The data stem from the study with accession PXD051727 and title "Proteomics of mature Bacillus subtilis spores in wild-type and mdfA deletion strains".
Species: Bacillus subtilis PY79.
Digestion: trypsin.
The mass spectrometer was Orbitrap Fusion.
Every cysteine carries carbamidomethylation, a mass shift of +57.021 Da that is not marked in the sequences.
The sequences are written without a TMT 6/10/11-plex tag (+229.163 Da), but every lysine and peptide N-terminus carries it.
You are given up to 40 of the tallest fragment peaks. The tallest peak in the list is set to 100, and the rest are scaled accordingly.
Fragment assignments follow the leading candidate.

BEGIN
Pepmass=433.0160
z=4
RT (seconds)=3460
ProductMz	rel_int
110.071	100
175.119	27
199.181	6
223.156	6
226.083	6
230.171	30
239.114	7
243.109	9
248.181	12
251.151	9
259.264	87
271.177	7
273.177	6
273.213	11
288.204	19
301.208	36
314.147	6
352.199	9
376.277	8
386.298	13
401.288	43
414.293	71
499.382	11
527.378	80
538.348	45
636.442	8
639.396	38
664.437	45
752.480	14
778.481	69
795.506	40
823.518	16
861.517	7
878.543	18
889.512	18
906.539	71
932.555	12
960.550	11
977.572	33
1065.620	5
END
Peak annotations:
* 175.119 = y1
* 288.204 = y2
* 401.288 = y3
* 538.348 = y4
* 639.396 = y5
* 752.480 = y6
* 823.518 = y7
* 1065.620 = y9
* 301.208 = b1
* 414.293 = b2
* 527.378 = b3
* 664.437 = b4
* 778.481 = b5
* 906.539 = b6
* 977.572 = b7
* 271.177 = y2-17
* 889.512 = b6-17
* 960.550 = b7-17
* 273.213 = a1
* 386.298 = a2
* 499.382 = a3
* 636.442 = a4
* 878.543 = a6
* 223.156 = int. LH-28
* 239.114 = int. TH
* 243.109 = int. NQ
* 251.151 = int. LH
* 314.147 = int. NQA
* 352.199 = int. ITH
* 110.071 = immonium H
* 230.171 = cleaved tag
Candidate peptides:
#1 ALLHNQAITHLLR, probability 99%
PTMs: only the fixed ones
Chemical formula: C75[13C]4H134N23[15N]O19
Monoisotopic mass: 1728.0362 Da
Matched intensity: 83%
Backbone bonds with an ion: 12 of 12
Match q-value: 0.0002
Source protein: Ribonuclease HIII (rnhC, P94541)
Species: Bacillus subtilis
Stretches of unproven order: none